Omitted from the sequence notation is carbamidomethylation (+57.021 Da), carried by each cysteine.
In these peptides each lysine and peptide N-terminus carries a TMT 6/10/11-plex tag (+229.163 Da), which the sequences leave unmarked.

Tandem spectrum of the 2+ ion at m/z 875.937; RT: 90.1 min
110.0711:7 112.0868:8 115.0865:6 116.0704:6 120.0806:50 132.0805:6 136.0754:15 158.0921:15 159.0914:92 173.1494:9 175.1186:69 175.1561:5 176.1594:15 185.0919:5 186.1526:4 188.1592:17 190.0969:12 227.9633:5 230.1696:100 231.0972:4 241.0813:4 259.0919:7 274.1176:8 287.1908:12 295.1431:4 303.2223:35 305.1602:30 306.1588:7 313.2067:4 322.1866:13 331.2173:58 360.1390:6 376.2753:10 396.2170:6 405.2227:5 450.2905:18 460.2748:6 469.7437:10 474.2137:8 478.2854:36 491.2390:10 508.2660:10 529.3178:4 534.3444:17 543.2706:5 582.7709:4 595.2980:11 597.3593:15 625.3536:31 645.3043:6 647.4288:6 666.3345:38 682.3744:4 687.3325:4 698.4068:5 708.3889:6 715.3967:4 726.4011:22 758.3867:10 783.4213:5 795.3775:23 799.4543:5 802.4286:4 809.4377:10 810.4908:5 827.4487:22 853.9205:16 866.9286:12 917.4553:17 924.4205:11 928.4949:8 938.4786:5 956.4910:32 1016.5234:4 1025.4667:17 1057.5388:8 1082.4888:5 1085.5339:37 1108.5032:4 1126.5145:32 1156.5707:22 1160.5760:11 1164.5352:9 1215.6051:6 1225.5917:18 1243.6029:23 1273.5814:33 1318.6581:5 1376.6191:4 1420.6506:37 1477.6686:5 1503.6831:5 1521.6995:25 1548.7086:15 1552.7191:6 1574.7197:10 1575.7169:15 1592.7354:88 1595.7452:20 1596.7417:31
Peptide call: TFFTTEEASWFR
Match probability: 0.99
Calculated mass: 1749.8565 Da | Matched intensity: 66% | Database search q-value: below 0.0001 | Measured neutral mass: 1749.859 Da
Assigned peaks:
cleaved tag	230.1696
imm W	159.0914
y(1)	175.1186
b(1)	331.2173
imm F	120.0806
y(5)	666.3345
b(7)	1085.5339
y(11)	1420.6506
b(2)	478.2854
a(1)	303.2223
y(10)	1273.5814
b(6)	956.4910
y(9)	1126.5145
b(3)	625.3536
y(2)-NH3	305.1602
y(6)	795.3775
b(9)	1243.6029
b(8)	1156.5707
b(4)	726.4011
b(5)	827.4487
a(2)	450.2905
b(9)-H2O	1225.5917
y(8)	1025.4667
y(1)-NH3	158.0921
a(3)	597.3593
y(2)	322.1866
parent-H2O^2	866.9286
y(4)	595.2980
y(7)	924.4205
y(3)	508.2660
y(3)-NH3	491.2390
b(5)-H2O	809.4377
internal-SW	274.1176
a(7)	1057.5388
a(6)	928.4949
imm R-NH3	112.0868
internal-EE	259.0919
b(4)-H2O	708.3889
b(2)-H2O	460.2748
a(9)	1215.6051
internal-TEE	360.1390
a(4)	698.4068
a(5)	799.4543
b(6)-H2O	938.4786
y(9)-H2O	1108.5032
internal-FF	295.1431
internal-TE	231.0972
internal-EE-H2O	241.0813

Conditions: Taxon: Drosophila melanogaster. Sample details: material: embryos; time: 18-24 h after egg laying; extract: anti-HA immunoprecipitation; mixed conditions: BRWD3-HA IP and Oregon-R control IP, 3 replicates each. Protease for the digest: trypsin. Tandem mass spectra were obtained on Orbitrap Fusion by means of HCD fragmentation.